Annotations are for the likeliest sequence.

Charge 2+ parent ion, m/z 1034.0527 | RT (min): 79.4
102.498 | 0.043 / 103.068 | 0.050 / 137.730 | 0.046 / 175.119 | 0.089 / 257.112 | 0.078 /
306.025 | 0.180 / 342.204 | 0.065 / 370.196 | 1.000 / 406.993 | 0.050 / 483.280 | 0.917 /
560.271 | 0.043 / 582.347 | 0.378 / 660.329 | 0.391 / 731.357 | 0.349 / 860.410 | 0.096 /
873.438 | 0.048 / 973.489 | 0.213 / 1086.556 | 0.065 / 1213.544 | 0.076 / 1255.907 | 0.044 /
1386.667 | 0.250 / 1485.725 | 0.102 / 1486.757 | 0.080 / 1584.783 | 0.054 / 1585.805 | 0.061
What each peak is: 175.12 (y1), 257.11 (b2), 342.20 (a3), 370.20 (b3), 483.28 (b4), 582.35 (b5), 660.33 (y5), 731.36 (y6), 860.41 (y7), 973.49 (y8), 1086.56 (y9), 1386.67 (y12), 1485.73 (y13)
Putative peptide: (+27.99)-DILIVVGNEIIEAPMAWR [very likely, 90%]
Molecular formula: C94H151N23O27S | Theoretical neutral mass: 2066.0870 Da | Precursor error: +1.8 ppm | Organism: Homo sapiens | Observed mass: 2066.091 Da | Order not fixed by the main ion series: D1-I2, G7-E9, P14-W17

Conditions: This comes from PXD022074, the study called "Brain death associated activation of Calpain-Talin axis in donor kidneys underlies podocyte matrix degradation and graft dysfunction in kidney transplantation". The sample under study is from Homo sapiens. The sample: run type: fraction series; material: kidney cortex biopsy, pooled; fraction: gel slice 14. Digestion of the proteins employed trypsin. MS/MS acquired on Q Exactive HF.